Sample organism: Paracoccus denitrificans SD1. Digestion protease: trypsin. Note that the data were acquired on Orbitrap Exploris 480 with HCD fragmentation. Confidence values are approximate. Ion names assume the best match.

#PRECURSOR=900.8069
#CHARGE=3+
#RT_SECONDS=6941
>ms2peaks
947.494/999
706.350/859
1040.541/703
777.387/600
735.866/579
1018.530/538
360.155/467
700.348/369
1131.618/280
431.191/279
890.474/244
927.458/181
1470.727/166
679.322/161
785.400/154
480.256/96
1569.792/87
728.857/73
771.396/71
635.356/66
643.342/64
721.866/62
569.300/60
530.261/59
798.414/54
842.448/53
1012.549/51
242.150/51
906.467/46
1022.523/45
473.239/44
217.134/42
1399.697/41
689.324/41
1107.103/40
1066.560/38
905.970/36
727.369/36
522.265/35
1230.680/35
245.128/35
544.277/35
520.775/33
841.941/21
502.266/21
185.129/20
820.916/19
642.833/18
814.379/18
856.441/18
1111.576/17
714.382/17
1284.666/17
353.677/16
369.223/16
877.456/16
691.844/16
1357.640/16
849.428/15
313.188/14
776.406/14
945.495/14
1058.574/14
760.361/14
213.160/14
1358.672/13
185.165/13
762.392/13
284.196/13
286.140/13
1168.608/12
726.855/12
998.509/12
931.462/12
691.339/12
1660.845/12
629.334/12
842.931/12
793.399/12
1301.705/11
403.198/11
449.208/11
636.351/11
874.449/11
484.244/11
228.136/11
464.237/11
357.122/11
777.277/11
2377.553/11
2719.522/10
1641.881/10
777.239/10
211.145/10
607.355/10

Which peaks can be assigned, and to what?
480.256 y4 | 706.350 y6 | 353.677 y6++ | 777.387 y7 | 890.474 y8 | 947.494 y9 | 1018.530 y10 | 1131.618 y11 | 1230.680 y12 | 522.265 b5 | 635.356 b6 | 798.414 b7 | 927.458 b8 | 1040.541 b9 | 520.775 b9++ | 569.300 b10++ | 1284.666 b11 | 642.833 b11++ | 1399.697 b12 | 700.348 b12++ | 1470.727 b13 | 735.866 b13++ | 1569.792 b14 | 785.400 b14++ | 841.941 b15++ | 877.456 b16++ | 905.970 b17++ | 689.324 y6-NH3 | 760.361 y7-NH3 | 1022.523 b9-H2O | 691.339 b12-H2O++ | 726.855 b13-H2O++ | 607.355 a6 | 1012.549 a9 | 185.129 internal-LA | 185.165 internal-VL-CO | 211.145 internal-LP | 213.160 internal-VL | 217.134 internal-PF-CO | 242.150 internal-LAG | 245.128 internal-PF | 284.196 internal-AVL | 286.140 internal-DAV | 313.188 internal-AGLA | 360.155 internal-PFD | 431.191 internal-PFDA | 473.239 internal-LPFD | 530.261 internal-PFDAV | 643.342 internal-PFDAVL | 691.844 b12-H2O++ isotope | 906.467 b17++ isotope

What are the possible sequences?
LGVDHLYELPFDAVLAGLAPESFAR [firm]

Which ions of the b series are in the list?
b5, b6, b7, b8, b9, b10, b11, b12, b13, b14, b15, b16 and b17.

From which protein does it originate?
Riboflavin biosynthesis protein (Pden_3662, A1B885), residues 81 to 105.

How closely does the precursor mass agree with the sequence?
Referenced to the computed m/z of 900.8059, the error is +1.1 ppm.

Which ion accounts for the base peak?
Assignment for m/z 947.494: y9, i.e. the last 9 residues (GLAPESFAR), charge 1+.